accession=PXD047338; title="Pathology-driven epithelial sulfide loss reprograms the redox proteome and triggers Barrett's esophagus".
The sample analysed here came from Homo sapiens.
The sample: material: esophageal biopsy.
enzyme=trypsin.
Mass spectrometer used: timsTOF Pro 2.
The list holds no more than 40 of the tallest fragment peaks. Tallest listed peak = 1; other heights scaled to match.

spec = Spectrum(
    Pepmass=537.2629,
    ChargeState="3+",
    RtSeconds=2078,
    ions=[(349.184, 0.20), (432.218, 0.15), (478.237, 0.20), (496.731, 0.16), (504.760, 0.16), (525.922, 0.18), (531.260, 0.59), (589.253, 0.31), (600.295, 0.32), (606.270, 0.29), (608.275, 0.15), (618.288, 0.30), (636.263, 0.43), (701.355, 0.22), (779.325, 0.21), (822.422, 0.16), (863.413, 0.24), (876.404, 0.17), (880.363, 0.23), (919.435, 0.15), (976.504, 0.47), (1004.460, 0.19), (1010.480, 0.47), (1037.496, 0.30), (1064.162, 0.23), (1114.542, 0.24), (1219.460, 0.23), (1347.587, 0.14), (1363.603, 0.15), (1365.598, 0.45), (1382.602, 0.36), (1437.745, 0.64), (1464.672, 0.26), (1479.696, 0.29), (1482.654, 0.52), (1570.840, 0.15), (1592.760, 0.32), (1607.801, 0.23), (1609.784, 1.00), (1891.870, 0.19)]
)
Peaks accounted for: none
Match: not identified
Observed mass: 1608.767 Da